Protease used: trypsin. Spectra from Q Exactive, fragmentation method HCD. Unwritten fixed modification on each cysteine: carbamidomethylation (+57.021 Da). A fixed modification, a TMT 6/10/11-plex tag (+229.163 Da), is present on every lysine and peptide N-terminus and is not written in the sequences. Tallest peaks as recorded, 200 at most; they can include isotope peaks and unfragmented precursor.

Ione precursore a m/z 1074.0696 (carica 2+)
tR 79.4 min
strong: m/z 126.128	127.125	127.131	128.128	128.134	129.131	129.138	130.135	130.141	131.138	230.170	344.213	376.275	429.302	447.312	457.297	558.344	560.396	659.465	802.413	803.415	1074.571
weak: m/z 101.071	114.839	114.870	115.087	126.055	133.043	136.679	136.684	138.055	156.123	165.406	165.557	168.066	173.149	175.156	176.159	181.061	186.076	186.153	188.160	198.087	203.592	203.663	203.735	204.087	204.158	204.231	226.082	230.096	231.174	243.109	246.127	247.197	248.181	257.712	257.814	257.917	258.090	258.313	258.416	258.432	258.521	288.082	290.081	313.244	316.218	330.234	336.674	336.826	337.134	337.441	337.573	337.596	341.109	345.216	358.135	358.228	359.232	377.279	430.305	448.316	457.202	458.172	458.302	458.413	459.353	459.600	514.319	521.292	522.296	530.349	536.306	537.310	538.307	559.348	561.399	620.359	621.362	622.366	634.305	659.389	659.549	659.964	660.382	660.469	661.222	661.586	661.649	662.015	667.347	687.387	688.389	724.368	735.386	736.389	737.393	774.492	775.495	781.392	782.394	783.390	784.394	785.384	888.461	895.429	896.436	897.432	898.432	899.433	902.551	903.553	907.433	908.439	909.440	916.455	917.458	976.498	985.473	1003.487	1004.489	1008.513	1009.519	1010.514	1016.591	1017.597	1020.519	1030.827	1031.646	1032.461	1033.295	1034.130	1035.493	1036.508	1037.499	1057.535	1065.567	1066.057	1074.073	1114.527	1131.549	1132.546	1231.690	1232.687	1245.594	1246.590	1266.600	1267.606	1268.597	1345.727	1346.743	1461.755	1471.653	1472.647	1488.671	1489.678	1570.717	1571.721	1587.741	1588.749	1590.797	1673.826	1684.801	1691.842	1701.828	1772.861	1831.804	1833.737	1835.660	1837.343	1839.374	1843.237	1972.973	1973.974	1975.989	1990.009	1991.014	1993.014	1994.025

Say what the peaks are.
y(1)	376.28
y(2)	447.31
y(3)	560.40
y(4)	659.47
y(5)	774.49
y(6)	902.55
y(7)	1016.59
y(9)	1231.69
y(10)	1345.73
b(1)	344.21
b(2)	457.30
b(3)	558.34
b(4)	687.39
b(5)	802.41
b(6)	916.46
b(7)	1003.49
b(8)	1131.55
b(9)	1245.59
b(11)	1488.67
b(12)	1587.74
y(13)-NH3	1673.83
b(5)-NH3	785.38
b(7)-H2O	985.47
b(8)-NH3	1114.53
b(11)-NH3	1471.65
b(12)-NH3	1570.72
a(1)	316.22
a(2)	429.30
a(3)	530.35
a(4)	659.39
a(6)	888.46
precursor++	1074.07
int(QN)	243.11
int(NQD)	358.14
int(NQDV)	457.20
Imm-Q	101.07
tag ion	230.17
reporter ion	126.13
reporter ion	127.13
reporter ion	127.13
reporter ion	128.13
reporter ion	128.13
reporter ion	129.13
reporter ion	129.14
reporter ion	130.14
reporter ion	130.14
reporter ion	131.14
tag ion isotope	231.17
b(1) isotope	345.22
y(1) isotope	377.28
a(2) isotope	430.31
y(2) isotope	448.32
b(2) isotope	458.30
b(3) isotope	559.35
y(3) isotope	561.40
b(4) isotope	688.39
y(5) isotope	775.50
b(5) isotope	803.42
y(6) isotope	903.55
b(6) isotope	917.46
b(7) isotope	1004.49
y(7) isotope	1017.60
b(8) isotope	1132.55
y(9) isotope	1232.69
b(9) isotope	1246.59
b(11)-NH3 isotope	1472.65
b(11) isotope	1489.68
b(12)-NH3 isotope	1571.72

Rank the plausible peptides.
NLTEDNSQNQDVIAK
ID confidence: very high

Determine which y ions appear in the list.
y1, y2, y3, y4, y5, y6, y7, y9 and y10.

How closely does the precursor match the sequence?
Error in ppm: -1.2 (calculated m/z 1074.0709).

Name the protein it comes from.
Ataxin-10 (Atxn10, P28658), residues 424 to 438.

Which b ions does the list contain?
b1, b2, b3, b4, b5, b6, b7, b8, b9, b11 and b12.